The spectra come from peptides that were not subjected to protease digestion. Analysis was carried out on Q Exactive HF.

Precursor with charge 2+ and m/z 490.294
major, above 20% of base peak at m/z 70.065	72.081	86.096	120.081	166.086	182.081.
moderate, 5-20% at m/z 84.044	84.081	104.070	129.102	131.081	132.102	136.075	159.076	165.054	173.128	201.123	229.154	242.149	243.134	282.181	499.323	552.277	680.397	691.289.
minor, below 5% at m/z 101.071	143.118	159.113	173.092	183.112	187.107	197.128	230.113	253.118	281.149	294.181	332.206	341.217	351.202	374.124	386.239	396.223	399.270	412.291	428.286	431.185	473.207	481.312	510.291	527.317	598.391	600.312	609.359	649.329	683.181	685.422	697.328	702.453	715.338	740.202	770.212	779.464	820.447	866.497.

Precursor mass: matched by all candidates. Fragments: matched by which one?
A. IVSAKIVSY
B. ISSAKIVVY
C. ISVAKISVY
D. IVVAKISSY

C. b and y ions matched in the spectrum: 5 for A, 5 for B, 8 for C and 2 for D.

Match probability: 99%
Fragment matches:
86.096	L/I immonium
72.081	V immonium
182.081	y1
201.123	b2
173.128	a2
136.075	Y immonium
499.323	b5
680.397	y6
84.081	K-17 immonium
282.181	b3-18
779.464	y7
412.291	VAKI internal
866.497	y8
609.359	y5
183.112	b2-18
187.107	SV internal
341.217	b7-18^2
386.239	SVAK internal
481.312	b5-18
159.113	SV-28 internal
428.286	KISV internal
281.149	y2